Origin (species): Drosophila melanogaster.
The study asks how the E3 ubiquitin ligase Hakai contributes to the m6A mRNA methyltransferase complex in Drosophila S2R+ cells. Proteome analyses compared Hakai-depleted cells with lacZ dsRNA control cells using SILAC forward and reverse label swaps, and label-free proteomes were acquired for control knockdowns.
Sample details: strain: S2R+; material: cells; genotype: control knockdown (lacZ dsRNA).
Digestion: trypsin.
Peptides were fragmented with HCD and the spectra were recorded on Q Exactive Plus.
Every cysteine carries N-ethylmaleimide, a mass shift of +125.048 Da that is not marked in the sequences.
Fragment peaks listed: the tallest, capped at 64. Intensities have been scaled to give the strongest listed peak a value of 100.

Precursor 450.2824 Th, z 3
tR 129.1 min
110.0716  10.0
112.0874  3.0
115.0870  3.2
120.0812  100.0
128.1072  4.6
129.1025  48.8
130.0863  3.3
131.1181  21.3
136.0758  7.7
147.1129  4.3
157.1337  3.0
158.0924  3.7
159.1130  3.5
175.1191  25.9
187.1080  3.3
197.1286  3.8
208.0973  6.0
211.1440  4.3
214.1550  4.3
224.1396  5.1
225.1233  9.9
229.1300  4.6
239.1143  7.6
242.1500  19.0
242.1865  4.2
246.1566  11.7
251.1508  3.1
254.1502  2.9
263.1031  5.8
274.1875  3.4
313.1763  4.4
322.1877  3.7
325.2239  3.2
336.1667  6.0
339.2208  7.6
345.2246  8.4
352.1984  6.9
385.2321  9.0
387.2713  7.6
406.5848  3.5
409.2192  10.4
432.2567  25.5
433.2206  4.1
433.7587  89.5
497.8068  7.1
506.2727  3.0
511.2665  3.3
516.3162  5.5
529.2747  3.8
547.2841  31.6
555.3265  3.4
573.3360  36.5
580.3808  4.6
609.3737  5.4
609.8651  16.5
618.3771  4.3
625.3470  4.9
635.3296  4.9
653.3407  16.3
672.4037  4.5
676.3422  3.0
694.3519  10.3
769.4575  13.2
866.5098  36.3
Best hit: LQLKPPVGELVR [firm, 99%]
Modifications: none
Elemental formula: C62H109N17O16
Theoretical neutral mass: 1347.8238 Da
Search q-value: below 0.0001
Neutral mass: 1347.825 Da
Order taken from the database: none
Matched peaks:
- y8^2, 433.7587
- y5, 573.3360
- y8, 866.5098
- y1, 175.1191
- b2, 242.1500
- y11-17^2, 609.8651
- y7, 769.4575
- b2-17, 225.1233
- y7^2, 385.2321
- b6^2, 339.2208
- y3, 387.2713
- y9^2, 497.8068
- y4, 516.3162
- y11-18^2, 609.3737
- b2-18, 224.1396
- b5, 580.3808
- y6, 672.4037
- a2, 214.1550
- y11^2, 618.3771
- internal-LK, 242.1865
- internal-PV, 197.1286
- y1-17, 158.0924
- y5-18, 555.3265
- y2, 274.1875
- R-17 immonium, 112.0874
- internal-PVG, 254.1502